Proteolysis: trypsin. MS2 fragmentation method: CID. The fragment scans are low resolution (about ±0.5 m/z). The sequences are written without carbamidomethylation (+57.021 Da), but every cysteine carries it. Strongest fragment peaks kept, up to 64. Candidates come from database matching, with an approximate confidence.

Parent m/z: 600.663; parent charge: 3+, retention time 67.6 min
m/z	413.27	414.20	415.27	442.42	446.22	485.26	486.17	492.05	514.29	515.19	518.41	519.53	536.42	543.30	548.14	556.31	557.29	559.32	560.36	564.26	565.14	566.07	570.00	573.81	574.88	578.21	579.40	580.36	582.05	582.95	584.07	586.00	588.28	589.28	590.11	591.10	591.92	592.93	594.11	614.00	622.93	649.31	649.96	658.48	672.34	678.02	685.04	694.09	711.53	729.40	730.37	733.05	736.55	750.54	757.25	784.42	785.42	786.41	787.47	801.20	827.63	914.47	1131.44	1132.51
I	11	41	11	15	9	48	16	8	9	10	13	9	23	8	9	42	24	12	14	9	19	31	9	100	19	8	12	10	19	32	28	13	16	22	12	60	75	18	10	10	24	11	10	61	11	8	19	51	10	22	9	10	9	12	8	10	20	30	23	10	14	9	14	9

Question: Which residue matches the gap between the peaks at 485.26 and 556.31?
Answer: Gap 71.05: alanine (A), residue mass 71.04.

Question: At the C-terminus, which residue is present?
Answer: Lysine (K).

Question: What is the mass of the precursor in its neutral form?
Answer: Result 1798.967 Da; calc: (m/z − 1.00728) × 3.

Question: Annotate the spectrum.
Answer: y(5)+ = 485.26; y(6)+ +A = 556.31; y(8)+ +DL = 784.42; y(11)++ +TAD = 536.42; y(15)++ = 750.54; b(5)+ = 515.19; b(7)+ +TI = 729.40; b(11)+ = 1131.44; b(11)++ = 566.07; b(12)++ +L = 622.93; b(13)++ +A = 658.48; b(17)++ = 827.63; a(6)+ = 588.28; y(4)+ or b(4)+ = 414.20; b(14)-H2O++ or y(14)-H2O++ = 685.04; y(14)++ or b(14)++ = 694.09; y(5)+ isotope = 486.17; b(7)+ isotope = 730.37; b(11)+ isotope = 1132.51

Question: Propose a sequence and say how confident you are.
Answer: SNVITTITADDLAAPGLK (99%)

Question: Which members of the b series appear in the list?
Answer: b5, b7, b11, b12, b13 and b17.